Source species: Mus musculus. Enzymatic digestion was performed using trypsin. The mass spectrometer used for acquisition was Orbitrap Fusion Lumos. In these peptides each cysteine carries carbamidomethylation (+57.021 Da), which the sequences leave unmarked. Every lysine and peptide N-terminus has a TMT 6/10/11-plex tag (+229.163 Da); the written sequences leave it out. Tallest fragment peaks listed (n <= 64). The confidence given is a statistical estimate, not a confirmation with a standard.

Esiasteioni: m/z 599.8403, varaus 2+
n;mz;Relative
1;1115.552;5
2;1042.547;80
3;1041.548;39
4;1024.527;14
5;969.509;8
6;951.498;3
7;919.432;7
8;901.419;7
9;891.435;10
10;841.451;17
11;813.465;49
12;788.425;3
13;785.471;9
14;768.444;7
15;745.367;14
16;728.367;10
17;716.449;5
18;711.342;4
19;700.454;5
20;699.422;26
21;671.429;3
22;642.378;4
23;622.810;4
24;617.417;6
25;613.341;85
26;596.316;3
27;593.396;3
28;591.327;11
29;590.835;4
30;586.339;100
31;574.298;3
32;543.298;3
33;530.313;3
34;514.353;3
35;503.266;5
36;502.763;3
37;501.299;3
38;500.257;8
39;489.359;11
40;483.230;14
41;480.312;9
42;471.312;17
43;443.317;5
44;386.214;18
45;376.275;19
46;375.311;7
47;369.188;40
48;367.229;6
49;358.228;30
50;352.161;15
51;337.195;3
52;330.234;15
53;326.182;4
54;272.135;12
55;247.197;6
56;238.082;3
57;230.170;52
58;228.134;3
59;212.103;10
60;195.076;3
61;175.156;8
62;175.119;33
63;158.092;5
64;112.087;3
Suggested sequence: QLDLNPNR
How sure: confident
Modified residues: only the fixed ones
Precursor error: -0.7 ppm
Share of listed intensity explained: 63%
Cleavages seen: 6 of 7
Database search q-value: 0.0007
Protein match: Constitutive coactivator of PPAR-gamma-like protein 1 (FAM120A, Q6A0A9)
Residues: 225-232
Organism: Mus musculus
Precursor neutral mass: 1197.666 Da
Order not shown by the fragments: P6-N7
Labelled peaks: 112.087: immonium R-17 | 158.092: y1-17 | 175.119: y1 | 212.103: internal NP | 228.134: internal LN | 230.170: tag ion | 272.135: y2-17 | 330.234: a1 | 358.228: b1 | 369.188: y3-17 | 386.214: y3 | 443.317: a2 | 471.312: b2 | 483.230: y4-17 | 500.257: y4 | 586.339: b3 | 590.835: precursor-18(2+) | 591.327: precursor-17(2+) | 596.316: y5-17 | 613.341: y5 | 671.429: a4 | 699.422: b4 | 711.342: y6-17 | 728.367: y6 | 785.471: a5 | 813.465: b5 | 841.451: y7